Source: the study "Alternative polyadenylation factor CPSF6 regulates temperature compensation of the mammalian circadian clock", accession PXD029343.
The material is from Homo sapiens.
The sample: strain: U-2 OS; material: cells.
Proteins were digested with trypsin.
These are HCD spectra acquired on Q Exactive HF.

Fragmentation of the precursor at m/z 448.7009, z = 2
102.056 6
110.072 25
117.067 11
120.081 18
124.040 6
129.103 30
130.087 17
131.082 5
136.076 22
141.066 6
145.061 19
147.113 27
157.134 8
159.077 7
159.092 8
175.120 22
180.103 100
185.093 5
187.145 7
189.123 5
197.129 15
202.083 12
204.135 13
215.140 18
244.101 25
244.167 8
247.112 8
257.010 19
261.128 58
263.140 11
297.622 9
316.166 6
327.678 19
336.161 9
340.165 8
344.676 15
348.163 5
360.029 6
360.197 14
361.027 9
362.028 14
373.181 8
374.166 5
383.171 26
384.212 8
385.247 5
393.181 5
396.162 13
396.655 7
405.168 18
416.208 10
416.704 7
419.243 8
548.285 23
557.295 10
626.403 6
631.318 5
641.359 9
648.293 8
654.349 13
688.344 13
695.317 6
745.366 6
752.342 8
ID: SGGM(ox)ERPF (prob. 70%)
Precursor neutral mass: 895.387 Da
Fragment ions: [(263.140, "y_2 +PF"), (419.243, "y_3 +R"), (548.285, "y_4 +E"), (695.317, "y_5 +M(ox)"), (348.163, "y_5++"), (752.342, "y_6 +G"), (145.061, "b_2 +SG"), (202.083, "b_3 +G"), (316.166, "y_5-CH4SO++"), (688.344, "y_6-CH4SO"), (745.366, "y_7-CH4SO"), (117.067, "a_2"), (416.704, "precursor-CH4SO++"), (102.056, "E immonium"), (120.081, "F immonium")]